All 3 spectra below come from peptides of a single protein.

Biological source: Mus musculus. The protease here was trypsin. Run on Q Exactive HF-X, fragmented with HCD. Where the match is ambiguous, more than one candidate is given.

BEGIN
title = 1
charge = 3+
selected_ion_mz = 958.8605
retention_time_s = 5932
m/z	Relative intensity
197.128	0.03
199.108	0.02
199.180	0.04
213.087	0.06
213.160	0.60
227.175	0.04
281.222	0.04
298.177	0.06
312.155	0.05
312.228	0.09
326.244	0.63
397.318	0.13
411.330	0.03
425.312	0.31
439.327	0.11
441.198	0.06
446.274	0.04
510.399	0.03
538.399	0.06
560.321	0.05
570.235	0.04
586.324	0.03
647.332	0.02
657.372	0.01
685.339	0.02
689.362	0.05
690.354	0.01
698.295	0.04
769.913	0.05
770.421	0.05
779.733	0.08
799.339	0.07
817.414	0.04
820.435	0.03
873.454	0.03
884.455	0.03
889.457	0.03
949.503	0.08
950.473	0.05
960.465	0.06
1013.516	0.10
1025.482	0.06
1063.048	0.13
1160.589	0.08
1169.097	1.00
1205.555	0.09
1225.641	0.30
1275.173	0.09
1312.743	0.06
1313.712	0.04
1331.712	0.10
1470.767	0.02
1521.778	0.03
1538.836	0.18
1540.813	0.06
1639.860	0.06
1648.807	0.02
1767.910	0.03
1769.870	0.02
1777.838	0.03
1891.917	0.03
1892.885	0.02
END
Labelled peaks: {"446.274": "y3+ +WLK", "560.321": "y4+ +N", "689.362": "y5+ +E", "1312.743": "y11+", "1538.836": "y13+ +PE", "769.913": "y13++", "1639.860": "y14+ +T", "820.435": "y14++", "1767.910": "y15+ +Q", "1013.516": "y17++ +EE", "1063.048": "y18++ +V", "1169.097": "y20++ +PD", "1225.641": "y21++ +L", "1275.173": "y22++ +V", "1331.712": "y23++ +L", "213.160": "b2+ +LV", "326.244": "b3+ +L", "425.312": "b4+ +V", "538.399": "b5+ +L", "1521.778": "y13-NH3+", "1160.589": "y20-NH3++", "397.318": "a4+", "510.399": "a5+", "199.108": "internal TP", "199.180": "internal IL-CO", "213.087": "internal PD", "227.175": "internal IL", "312.155": "internal PDV", "312.228": "internal VLV", "441.198": "internal PDVE", "698.295": "internal PDVEEQ", "770.421": "y13++ M+1"}
Likeliest peptide: LVLVLPDVEEQTPESPGRILENWLK, probability 99%

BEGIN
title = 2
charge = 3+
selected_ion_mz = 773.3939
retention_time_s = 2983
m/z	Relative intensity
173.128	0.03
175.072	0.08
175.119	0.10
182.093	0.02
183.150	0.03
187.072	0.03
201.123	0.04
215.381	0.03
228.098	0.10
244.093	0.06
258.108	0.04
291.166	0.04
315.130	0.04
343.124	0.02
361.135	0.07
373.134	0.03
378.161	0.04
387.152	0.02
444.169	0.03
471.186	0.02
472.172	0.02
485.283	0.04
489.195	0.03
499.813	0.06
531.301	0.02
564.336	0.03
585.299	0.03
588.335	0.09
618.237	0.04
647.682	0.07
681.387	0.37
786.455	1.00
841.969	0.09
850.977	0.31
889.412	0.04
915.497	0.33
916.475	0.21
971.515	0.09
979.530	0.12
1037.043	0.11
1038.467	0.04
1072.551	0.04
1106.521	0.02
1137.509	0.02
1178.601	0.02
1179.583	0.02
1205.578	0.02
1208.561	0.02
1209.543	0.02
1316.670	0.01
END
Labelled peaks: {"175.119": "y1+ +R", "499.813": "y9++", "564.336": "y10++ +E", "681.387": "y12++ +PH", "786.455": "y14++ +PL", "850.977": "y15++ +E", "915.497": "y16++ +E", "979.530": "y17++ +Q", "1037.043": "y18++ +D", "175.072": "b2+ +SS", "361.135": "b4+ +AD", "489.195": "b5+ +Q", "618.237": "b6+ +E", "841.969": "y15-H2O++", "228.098": "b3-H2O+", "343.124": "b4-H2O+", "471.186": "b5-H2O+", "472.172": "b5-NH3+", "173.128": "internal LS-CO", "187.072": "internal AD", "201.123": "internal LS", "244.093": "internal DQ", "258.108": "internal QE", "315.130": "internal ADQ", "373.134": "internal DQE", "387.152": "internal QEE"}
Likeliest peptide: SSADQEEPLPHELRPSAVLSR, probability 99%

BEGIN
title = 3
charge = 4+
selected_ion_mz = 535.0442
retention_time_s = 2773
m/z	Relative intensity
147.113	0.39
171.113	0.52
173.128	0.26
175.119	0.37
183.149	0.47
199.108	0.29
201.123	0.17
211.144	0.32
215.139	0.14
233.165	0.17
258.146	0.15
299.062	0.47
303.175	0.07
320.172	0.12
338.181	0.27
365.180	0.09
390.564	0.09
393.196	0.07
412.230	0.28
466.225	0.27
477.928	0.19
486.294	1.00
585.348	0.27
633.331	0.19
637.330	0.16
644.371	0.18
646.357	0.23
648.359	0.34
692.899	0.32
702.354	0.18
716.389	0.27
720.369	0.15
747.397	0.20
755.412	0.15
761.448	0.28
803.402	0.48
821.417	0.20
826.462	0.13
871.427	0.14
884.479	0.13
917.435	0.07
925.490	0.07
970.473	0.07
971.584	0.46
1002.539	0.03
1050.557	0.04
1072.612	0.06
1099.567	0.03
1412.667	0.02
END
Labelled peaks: {"147.113": "y1+ +K", "412.230": "y3+ +HQ", "648.359": "y5+ +HV", "761.448": "y6+ +L", "971.584": "y8+ +PL", "486.294": "y8++", "1072.612": "y9+ +T", "585.348": "y10++ +P", "390.564": "y10+++", "646.357": "y17+++", "201.123": "b2+ +SI", "338.181": "b3+ +H", "633.331": "b6+ +PPT", "720.369": "b7+ +S", "821.417": "b8+ +T", "258.146": "y2-NH3+", "320.172": "b3-H2O+", "702.354": "b7-H2O+", "803.402": "b8-H2O+", "173.128": "a2+", "171.113": "internal PT-CO", "183.149": "internal PL-CO", "199.108": "internal PT", "211.144": "internal PL"}
Likeliest peptide: SIHPPTSTFPTPLLHVHQK, probability 99%

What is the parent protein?
Germinal-center associated nuclear protein (Mcm3ap, Q9WUU9).